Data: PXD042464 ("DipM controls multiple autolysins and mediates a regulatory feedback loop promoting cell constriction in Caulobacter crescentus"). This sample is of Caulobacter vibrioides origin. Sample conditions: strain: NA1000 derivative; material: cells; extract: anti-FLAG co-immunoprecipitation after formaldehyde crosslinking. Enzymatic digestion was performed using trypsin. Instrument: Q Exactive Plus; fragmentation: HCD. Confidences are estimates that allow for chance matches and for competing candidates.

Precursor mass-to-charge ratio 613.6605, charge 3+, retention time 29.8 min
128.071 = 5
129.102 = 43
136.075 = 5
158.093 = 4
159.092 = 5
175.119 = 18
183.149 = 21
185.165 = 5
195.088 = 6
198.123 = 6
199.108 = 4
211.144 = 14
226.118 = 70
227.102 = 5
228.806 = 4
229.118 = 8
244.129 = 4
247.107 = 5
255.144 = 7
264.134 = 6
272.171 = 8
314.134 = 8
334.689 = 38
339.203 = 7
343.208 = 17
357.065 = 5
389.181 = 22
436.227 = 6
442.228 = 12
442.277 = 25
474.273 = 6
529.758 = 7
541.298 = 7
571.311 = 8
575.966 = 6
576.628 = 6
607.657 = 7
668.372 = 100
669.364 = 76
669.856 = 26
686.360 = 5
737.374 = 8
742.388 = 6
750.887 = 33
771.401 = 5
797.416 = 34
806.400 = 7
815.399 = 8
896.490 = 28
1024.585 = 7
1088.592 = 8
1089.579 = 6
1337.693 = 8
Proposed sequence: LPQYPTDKVEPEVAPR
Confidence: 99%
Other contenders: -
Elemental formula: C83H131N21O26 | Calculated mass: 1837.9574 Da | Mass error: +1.2 ppm | Explained intensity: 78% | Cleavages seen: 13 of 15 | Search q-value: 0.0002 | Source protein: Uncharacterized protein (CCNA_01154, A0A0H3C7F4) | Species: Caulobacter vibrioides | Precursor neutral mass: 1837.960 Da | Order not fixed by the main ion series: P5-D7
Assignments: immonium Y (136.075), y1-NH3 (158.093), y1 (175.119), a2 (183.149), internal-PQ-CO (198.123), internal-PT (199.108), b2 (211.144), internal-PQ (226.118), internal-EP (227.102), internal-VE (229.118), internal-DK (244.129), y2-NH3 (255.144), y2 (272.171), internal-PTD (314.134), y6^2+ (334.689), b3 (339.203), y3 (343.208), internal-PQY (389.181), internal-PTDK (442.228), y4 (442.277), internal-PTDKV (541.298), y5 (571.311), y15^3+ (575.966), parent-H2O^3+ (607.657), y6 (668.372), y12^2+ (669.364), y13^2+ (750.887), y7 (797.416), y14-NH3^2+ (806.400), b7 (815.399), y8 (896.490), y9 (1024.585), y12 (1337.693)